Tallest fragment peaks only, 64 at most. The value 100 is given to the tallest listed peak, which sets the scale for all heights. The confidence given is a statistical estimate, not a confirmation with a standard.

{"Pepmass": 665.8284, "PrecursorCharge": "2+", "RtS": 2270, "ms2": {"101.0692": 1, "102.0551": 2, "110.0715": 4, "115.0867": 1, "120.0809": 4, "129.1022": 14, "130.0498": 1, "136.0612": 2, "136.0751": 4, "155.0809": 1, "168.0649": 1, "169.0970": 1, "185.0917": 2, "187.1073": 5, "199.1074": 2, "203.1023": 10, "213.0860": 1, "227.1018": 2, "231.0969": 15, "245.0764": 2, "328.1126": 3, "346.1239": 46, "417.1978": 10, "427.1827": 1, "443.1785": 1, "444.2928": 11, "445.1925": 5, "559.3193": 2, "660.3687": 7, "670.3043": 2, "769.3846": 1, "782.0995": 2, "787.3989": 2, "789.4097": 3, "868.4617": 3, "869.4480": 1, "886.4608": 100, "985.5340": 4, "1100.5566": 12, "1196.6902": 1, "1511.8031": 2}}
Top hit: TEDVPETDARVV (almost certain, 99%)
Modifications: none | Monoisotopic mass: 1329.6412 Da | Error: +0.8 ppm | Intensity explained: 81% | Bonds covered: 7 of 11 | Protein: Chymotrypsin-like elastase family member 1 (Cela1, Q91X79) | Protein positions: 17-28 | Organism: Mus musculus | Order taken from the database: T1-E2, A9-V12
Marked peaks:
y4: 444.29
y5: 559.32
y6: 660.37
y7: 789.41
y8: 886.46
y9: 985.53
y10: 1100.56
b2: 231.10
b3: 346.12
b4: 445.19
b2-H2O: 213.09
b3-H2O: 328.11
b4-H2O: 427.18
a2: 203.10
a4: 417.20
PE-CO internal: 199.11
PE internal: 227.10
ED internal: 245.08
PETD internal: 443.18
E immonium: 102.06

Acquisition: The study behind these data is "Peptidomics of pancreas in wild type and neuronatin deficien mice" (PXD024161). Organism(s): Mus musculus. Sample details: material: pancreas; extract: peptides, guanidine HCl extraction and solid phase extraction, reduced and alkylated. Protease: none. Data acquired on Q Exactive.